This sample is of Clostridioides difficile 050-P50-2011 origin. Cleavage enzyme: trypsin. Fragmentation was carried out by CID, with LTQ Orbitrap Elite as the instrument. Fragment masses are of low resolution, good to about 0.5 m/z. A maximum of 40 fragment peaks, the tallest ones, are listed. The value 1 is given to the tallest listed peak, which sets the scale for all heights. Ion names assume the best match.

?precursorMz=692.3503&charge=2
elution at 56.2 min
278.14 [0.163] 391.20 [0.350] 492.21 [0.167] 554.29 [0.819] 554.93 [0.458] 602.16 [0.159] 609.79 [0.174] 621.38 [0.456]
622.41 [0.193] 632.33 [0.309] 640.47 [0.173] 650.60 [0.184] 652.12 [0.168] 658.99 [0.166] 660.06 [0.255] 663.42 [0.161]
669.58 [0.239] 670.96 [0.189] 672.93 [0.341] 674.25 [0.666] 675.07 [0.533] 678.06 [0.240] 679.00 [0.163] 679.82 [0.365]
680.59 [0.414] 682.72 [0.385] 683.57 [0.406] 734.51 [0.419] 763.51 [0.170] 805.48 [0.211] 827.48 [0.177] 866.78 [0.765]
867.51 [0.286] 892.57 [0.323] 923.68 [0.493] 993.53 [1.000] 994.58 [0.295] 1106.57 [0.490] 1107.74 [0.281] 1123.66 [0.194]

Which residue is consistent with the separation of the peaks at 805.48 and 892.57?
That is a gap of 87.09, so it matches serine (S) (residue mass 87.03).

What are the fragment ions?
621.38 is y5, 734.51 is y6, 805.48 is y7, 892.57 is y8, 993.53 is y9, 1106.57 is y10, 278.14 is b2, 391.20 is b3, 492.21 is b4, 763.51 is b7, 1123.66 is b10, 632.33 is b6-H2O, 683.57 is precursor-H2O++, 622.41 is y5 isotope, 994.58 is y9 isotope, 1107.74 is y10 isotope

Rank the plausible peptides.
NYITSAINM(ox)VNK, probability 0.99